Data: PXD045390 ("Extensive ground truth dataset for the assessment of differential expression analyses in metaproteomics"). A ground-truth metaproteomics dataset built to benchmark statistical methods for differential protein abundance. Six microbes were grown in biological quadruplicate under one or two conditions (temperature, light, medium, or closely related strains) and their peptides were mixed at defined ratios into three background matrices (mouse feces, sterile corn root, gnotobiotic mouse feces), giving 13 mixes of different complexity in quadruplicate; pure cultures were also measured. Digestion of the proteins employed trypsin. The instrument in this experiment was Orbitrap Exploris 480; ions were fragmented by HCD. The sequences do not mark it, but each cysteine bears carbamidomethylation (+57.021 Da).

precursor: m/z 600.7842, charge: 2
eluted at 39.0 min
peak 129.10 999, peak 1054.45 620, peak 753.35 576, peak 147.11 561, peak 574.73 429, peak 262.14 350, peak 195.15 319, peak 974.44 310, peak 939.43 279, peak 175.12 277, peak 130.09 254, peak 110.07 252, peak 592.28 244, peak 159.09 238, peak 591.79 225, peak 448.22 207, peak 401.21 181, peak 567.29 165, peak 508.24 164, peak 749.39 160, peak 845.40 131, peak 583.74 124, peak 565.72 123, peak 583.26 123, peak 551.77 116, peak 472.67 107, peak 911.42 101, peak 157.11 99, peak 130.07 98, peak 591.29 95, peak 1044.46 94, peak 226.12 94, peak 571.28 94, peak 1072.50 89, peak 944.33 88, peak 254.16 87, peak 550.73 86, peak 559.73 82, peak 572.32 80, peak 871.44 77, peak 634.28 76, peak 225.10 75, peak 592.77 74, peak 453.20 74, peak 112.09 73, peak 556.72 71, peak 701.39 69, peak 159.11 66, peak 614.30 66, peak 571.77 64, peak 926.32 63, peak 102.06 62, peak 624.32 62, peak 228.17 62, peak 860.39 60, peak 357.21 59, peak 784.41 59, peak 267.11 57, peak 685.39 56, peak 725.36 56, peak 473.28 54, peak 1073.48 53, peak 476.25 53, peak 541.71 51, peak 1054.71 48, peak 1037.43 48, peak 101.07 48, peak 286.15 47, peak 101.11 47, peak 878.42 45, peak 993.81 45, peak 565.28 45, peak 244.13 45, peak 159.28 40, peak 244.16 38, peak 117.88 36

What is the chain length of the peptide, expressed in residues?
The peptide is 10 residues long.

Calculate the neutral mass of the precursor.
The m/z less the proton mass (1.00728), all multiplied by 2, is 1199.554 Da.

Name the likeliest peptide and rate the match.
RPSPEGEWDK
Posterior probability: 0.99

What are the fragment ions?
101.11 [imm. K], 102.06 [imm. E], 112.09 [imm. R-NH3], 129.10 [y1-H2O+], 130.09 [y1-NH3+], 147.11 [y1+], 159.09 [imm. W], 244.13 [y2-H2O+], 254.16 [b2+], 262.14 [y2+], 448.22 [y3+], 567.29 [b5+], 591.79 [precursor-H2O++], 624.32 [b6+], 634.28 [y5+], 725.36 [a7+], 753.35 [b7+], 860.39 [y7+], 939.43 [b8+], 1037.43 [b9-NH3+], 1044.46 [y9+], 1054.45 [b9+]

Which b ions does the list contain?
b2, b5, b6, b7, b8 and b9.

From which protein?
Pyridoxine/pyridoxamine 5'-phosphate oxidase (pdxH, Q1MKJ4, Rhizobium johnstonii), residues 192 to 201; the same sequence is also encoded elsewhere (other genes: 1).

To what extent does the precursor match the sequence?
With a calculated m/z of 600.7858, the error comes to -2.7 ppm.